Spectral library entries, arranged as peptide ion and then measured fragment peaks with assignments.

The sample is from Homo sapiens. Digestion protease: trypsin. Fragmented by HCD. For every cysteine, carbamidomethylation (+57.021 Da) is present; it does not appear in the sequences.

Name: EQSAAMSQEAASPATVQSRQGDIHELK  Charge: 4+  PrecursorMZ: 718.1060
Peak: 102.0558 / 0.126 = a1
Peak: 110.0718 / 0.148 = immonium H
Peak: 129.0669 / 0.141
Peak: 129.1028 / 0.198 = y1-H2O
Peak: 130.0869 / 0.137 = y1-NH3
Peak: 147.1135 / 0.254 = y1
Peak: 187.1452 / 0.171
Peak: 199.1812 / 0.361
Peak: 216.0986 / 0.155 = internal QS
Peak: 227.1768 / 0.157
Peak: 240.0989 / 0.217 = b2-H2O
Peak: 245.0777 / 0.135
Peak: 258.1091 / 0.189 = b2
Peak: 309.1202 / 0.125
Peak: 327.1319 / 0.173 = b3-H2O
Peak: 342.2041 / 0.155
Peak: 345.1413 / 0.147 = b3
Peak: 358.1644 / 0.224
Peak: 381.2254 / 0.291
Peak: 398.1689 / 0.210 = b4-H2O
Peak: 469.2057 / 0.307 = b5-H2O
Peak: 471.2488 / 0.232
Peak: 481.6976 / 0.178
Peak: 487.2148 / 0.168 = b5
Peak: 517.2166 / 0.129
Peak: 560.3031 / 0.237 = y15^3
Peak: 618.2582 / 0.130 = b6
Peak: 639.3908 / 0.127 = y5
Peak: 691.0255 / 0.129
Peak: 708.8511 / 0.256
Peak: 755.9148 / 0.162
Peak: 764.4083 / 0.476
Peak: 791.4191 / 0.137 = y14^2
Peak: 839.9499 / 1.000 = y15^2
Peak: 851.4431 / 0.581
Peak: 883.4667 / 0.433 = y16^2
Peak: 918.9858 / 0.513 = y17^2
Peak: 954.5029 / 0.318 = y18^2
Peak: 1019.0230 / 0.181 = y19^2
Peak: 1208.5999 / 0.261
Conf.: 99%